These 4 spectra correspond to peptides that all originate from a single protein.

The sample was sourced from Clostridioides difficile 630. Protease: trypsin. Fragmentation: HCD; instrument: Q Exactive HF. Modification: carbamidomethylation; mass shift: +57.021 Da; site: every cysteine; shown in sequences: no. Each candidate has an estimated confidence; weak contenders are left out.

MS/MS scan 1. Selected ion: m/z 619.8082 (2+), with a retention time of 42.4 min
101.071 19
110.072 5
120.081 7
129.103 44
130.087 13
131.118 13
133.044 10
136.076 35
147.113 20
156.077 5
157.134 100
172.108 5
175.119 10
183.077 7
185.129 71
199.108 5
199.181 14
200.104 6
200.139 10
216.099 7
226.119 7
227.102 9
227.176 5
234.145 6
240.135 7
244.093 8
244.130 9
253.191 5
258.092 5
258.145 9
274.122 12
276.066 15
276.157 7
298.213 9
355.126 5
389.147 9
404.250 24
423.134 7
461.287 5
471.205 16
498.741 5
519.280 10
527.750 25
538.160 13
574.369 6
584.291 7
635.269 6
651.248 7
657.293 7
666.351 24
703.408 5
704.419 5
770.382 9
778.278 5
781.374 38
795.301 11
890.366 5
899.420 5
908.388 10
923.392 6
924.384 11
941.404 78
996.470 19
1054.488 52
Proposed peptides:
1) ALLCDFDKEK, probability 0.99
Fragment matches: 147.113 = y1 +K | 276.157 = y2 +E | 404.250 = y3 +K | 519.280 = y4 +D | 666.351 = y5 +F | 781.374 = y6 +D | 941.404 = y7 +C | 471.205 = y7^2 | 1054.488 = y8 +L | 527.750 = y8^2 | 584.291 = y9^2 +L | 185.129 = b2 +AL | 298.213 = b3 +L | 129.103 = y1-18 | 130.087 = y1-17 | 258.145 = y2-18 | 923.392 = y7-18 | 924.384 = y7-17 | 157.134 = a2 | 199.181 = internal LL-28 | 227.176 = internal LL | 244.130 = internal DK | 274.122 = internal LC | 276.066 = internal CD | 389.147 = internal LCD | 423.134 = internal CDF | 538.160 = internal CDFD | 120.081 = immonium F | 133.044 = immonium C(cam)

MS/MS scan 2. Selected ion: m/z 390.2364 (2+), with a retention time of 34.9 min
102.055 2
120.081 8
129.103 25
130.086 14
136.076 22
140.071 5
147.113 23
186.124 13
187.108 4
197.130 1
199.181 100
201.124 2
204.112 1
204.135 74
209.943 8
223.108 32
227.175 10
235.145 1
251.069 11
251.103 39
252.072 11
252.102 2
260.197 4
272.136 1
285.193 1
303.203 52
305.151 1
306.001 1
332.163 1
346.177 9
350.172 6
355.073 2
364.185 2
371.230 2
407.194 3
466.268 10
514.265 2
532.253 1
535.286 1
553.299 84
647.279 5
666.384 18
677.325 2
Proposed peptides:
1) LISYVGK, probability 0.99
Fragment matches: 147.113 = y1 +K | 204.135 = y2 +G | 303.203 = y3 +V | 466.268 = y4 +Y | 553.299 = y5 +S | 666.384 = y6 +I | 227.175 = b2 +LI | 129.103 = y1-18 | 130.086 = y1-17 | 186.124 = y2-18 | 187.108 = y2-17 | 285.193 = y3-18 | 535.286 = y5-18 | 199.181 = a2 | 201.124 = internal IS | 223.108 = internal SY-28 | 251.103 = internal SY | 332.163 = internal SYV-18 | 346.177 = internal ISY-18 | 350.172 = internal SYV | 364.185 = internal ISY | 407.194 = internal SYVG | 136.076 = immonium Y

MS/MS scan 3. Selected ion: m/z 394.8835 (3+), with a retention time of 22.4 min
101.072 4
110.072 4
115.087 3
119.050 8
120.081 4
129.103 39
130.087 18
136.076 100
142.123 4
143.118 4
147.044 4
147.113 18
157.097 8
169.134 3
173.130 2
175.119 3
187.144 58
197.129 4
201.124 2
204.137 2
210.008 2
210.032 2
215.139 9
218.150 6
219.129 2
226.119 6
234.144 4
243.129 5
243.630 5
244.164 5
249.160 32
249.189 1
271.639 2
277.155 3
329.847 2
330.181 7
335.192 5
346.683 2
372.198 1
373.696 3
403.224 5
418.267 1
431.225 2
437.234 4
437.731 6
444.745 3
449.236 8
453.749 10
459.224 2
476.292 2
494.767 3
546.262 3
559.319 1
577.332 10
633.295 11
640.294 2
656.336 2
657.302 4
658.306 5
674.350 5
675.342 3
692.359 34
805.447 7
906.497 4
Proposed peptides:
1) YITIDKNTSK, probability 0.99
Fragment matches: 147.113 = y1 +K | 234.144 = y2 +S | 335.192 = y3 +T | 449.236 = y4 +N | 577.332 = y5 +K | 692.359 = y6 +D | 346.683 = y6^2 | 805.447 = y7 +I | 403.224 = y7^2 | 906.497 = y8 +T | 453.749 = y8^2 | 277.155 = b2 +YI | 129.103 = y1-18 | 130.087 = y1-17 | 431.225 = y4-18 | 559.319 = y5-18 | 674.350 = y6-18 | 444.745 = y8-18^2 | 249.160 = a2 | 187.144 = internal IT-28 | 197.129 = internal IT-18 | 215.139 = internal IT | 459.224 = internal DKNT | 136.076 = immonium Y

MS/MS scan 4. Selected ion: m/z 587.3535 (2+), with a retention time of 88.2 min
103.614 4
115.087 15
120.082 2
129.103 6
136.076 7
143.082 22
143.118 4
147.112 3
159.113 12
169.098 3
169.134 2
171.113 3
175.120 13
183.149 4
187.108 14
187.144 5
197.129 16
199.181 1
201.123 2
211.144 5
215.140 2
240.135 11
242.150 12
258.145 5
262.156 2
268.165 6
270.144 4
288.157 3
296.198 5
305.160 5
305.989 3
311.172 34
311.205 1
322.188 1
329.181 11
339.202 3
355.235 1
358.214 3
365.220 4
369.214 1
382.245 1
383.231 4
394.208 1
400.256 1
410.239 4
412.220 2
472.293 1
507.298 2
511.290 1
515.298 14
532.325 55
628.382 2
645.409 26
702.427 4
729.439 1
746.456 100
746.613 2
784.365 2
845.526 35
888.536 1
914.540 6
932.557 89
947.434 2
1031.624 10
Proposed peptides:
1) AAVSVTLPLFR, probability 0.99
Fragment matches: 175.120 = y1 +R | 322.188 = y2 +F | 532.325 = y4 +PL | 645.409 = y5 +L | 746.456 = y6 +T | 845.526 = y7 +V | 932.557 = y8 +S | 1031.624 = y9 +V | 143.082 = b2 +AA | 242.150 = b3 +V | 329.181 = b4 +S | 305.160 = y2-17 | 515.298 = y4-17 | 628.382 = y5-17 | 365.220 = y6-17^2 | 914.540 = y8-18 | 311.172 = b4-18 | 410.239 = b5-18 | 511.290 = b6-18 | 115.087 = a2 | 143.118 = internal AV-28 | 159.113 = internal VS-28 | 169.098 = internal VS-18 | 171.113 = internal AV | 183.149 = internal LP-28 | 187.108 = internal VS | 187.144 = internal TL-28 | 197.129 = internal TL-18 | 201.123 = internal VT | 211.144 = internal LP | 215.140 = internal TL | 240.135 = internal AVS-18 | 258.145 = internal AVS | 270.144 = internal SVT-18 | 288.157 = internal SVT | 358.214 = internal PLF | 120.082 = immonium F

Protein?
Transcriptional regulator, IclR family (CD630_30050, Q184J6).

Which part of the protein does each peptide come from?
YITIDKNTSK (54-63), LISYVGK (126-132), ALLCDFDKEK (144-153), AAVSVTLPLFR (214-224).

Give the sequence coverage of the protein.
They cover 38 of 258 residues (15%).